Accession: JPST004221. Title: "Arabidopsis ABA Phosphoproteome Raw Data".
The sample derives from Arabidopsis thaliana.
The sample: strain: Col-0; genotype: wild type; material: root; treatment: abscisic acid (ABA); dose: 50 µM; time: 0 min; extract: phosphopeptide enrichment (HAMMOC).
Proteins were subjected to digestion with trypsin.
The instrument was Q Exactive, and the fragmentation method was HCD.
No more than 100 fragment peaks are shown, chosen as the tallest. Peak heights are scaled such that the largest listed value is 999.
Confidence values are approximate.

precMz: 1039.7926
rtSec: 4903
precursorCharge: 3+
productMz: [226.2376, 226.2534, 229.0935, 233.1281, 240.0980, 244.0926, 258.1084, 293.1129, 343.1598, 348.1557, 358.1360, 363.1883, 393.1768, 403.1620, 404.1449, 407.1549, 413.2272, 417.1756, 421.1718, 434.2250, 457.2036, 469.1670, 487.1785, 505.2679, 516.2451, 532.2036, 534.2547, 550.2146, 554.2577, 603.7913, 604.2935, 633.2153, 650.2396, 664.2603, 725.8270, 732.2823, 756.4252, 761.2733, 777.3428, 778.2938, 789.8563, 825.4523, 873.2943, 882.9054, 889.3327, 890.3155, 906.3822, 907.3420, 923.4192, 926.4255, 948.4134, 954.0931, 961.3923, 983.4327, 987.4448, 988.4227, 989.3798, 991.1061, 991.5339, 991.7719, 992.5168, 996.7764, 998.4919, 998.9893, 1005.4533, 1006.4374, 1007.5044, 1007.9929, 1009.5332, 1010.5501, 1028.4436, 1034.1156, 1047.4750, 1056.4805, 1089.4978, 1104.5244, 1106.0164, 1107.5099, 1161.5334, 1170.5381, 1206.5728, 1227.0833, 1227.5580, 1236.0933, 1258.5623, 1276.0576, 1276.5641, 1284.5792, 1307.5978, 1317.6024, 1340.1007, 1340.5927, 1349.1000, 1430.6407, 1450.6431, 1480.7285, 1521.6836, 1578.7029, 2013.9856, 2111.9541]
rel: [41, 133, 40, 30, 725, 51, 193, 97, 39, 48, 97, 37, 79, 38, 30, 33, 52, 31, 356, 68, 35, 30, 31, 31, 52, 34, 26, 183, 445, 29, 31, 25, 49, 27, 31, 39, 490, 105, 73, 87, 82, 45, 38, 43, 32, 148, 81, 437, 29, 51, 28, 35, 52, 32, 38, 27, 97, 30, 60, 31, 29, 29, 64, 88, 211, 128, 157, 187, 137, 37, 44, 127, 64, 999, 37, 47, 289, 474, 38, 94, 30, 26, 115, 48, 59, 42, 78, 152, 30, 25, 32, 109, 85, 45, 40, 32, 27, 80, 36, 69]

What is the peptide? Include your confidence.
(+42.01)-SQYENNEVPYSSVGADEVPSS(+79.97)PPKATDK, 99%

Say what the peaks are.
- y20++, 1056.4805
- b2-H2O, 240.0980
- y7, 756.4252
- y10, 1107.5099
- y10++, 554.2577
- b7, 907.3420
- b3, 421.1718
- y21++, 1106.0164
- b2, 258.1084
- b4, 550.2146
- y24++, 1284.5792
- b7-NH3, 890.3155
- y10-H3PO4, 1009.5332
- precursor-NH3+++, 1034.1156
- y23++, 1227.5580
- y25-NH3++, 1340.5927
- b6-NH3, 761.2733
- int ENN, 358.1360
- b8-NH3, 989.3798
- int YE, 293.1129
- y22++, 1170.5381
- b6, 778.2938
- y25++, 1349.1000
- y15++, 789.8563
- y15, 1578.7029
- a3, 393.1768
- y24-NH3++ isotope, 1276.5641
- y20, 2111.9541
- y4, 434.2250
- y20-H2O++, 1047.4750
- y8-H3PO4++, 413.2272
- y18++, 926.4255
- int EN, 244.0926
- int PYS, 348.1557
- y8-H3PO4, 825.4523
- y26++, 1430.6407
- y17++, 882.9054
- y24-NH3++, 1276.0576
- y13, 1450.6431
- int NN, 229.0935
- int NEV, 343.1598
- b3-H2O, 403.1620
- y22-H2O++, 1161.5334
- y3, 363.1883
- y10-H2O, 1089.4978
- y20-H3PO4, 2013.9856
- y26+++, 954.0931
- int NNEV, 457.2036
- b4-H2O, 532.2036
- int YEN, 407.1549
- b7-H2O, 889.3327
- y15-H3PO4, 1480.7285
- y25-H2O++, 1340.1007
- y10-H3PO4++, 505.2679
- y13++, 725.8270
- y11++ isotope, 604.2935
- int ENNE, 487.1785
- b3-NH3, 404.1449
- y11, 1206.5728
- y11++, 603.7913
- y8, 923.4192
- y27+++, 996.7764
- y14, 1521.6836
- b5, 664.2603
- int PYSSV, 534.2547
- y12-H2O, 1317.6024